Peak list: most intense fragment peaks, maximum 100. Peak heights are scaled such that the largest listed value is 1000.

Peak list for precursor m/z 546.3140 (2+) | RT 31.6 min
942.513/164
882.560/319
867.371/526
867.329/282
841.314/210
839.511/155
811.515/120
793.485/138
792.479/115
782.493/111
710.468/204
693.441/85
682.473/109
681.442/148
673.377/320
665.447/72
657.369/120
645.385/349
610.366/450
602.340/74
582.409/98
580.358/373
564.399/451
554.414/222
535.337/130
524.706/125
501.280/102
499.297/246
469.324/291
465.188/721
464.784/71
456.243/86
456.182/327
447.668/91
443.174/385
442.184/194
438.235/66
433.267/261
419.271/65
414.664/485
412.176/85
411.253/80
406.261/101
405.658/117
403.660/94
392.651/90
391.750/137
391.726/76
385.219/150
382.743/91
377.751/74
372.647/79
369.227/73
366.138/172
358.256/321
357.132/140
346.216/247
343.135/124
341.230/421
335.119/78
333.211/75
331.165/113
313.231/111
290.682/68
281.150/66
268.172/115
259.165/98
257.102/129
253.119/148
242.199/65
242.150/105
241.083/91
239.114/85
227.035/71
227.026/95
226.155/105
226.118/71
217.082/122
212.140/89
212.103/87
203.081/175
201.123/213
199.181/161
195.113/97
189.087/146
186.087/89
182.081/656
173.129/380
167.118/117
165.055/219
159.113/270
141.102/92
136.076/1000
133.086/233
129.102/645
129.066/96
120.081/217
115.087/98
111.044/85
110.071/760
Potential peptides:
1) RLAKLQEAY 0.99
Modified residues: none | Mass error: -0.0 ppm | Matched intensity: 21% | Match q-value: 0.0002 | From protein: Protein Jumonji (JARID2, Q92833) | Residues: 693-701 | Species: Homo sapiens | Order not shown by the fragments: R1-A3
Peaks accounted for: immonium Y = 136.08, y1 = 182.08, b5-H2O = 564.40, b3 = 341.23, b4 = 469.32, a5 = 554.41, b6 = 710.47, b7 = 839.51, y2 = 253.12, a7 = 811.52, a6 = 682.47, b5 = 582.41, b6-NH3 = 693.44, b7-H2O(2+) = 411.25, a2 = 242.20

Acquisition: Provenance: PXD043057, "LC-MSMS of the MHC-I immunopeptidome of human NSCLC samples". The sample was sourced from Homo sapiens. Recorded for this sample: material: lung tumor tissue; clinical group: non-small cell lung carcinoma; extract: MHC class I immunoprecipitation (W6/32), eluted peptides. The peptides were measured without protease digestion. MS instrument: orbitrap.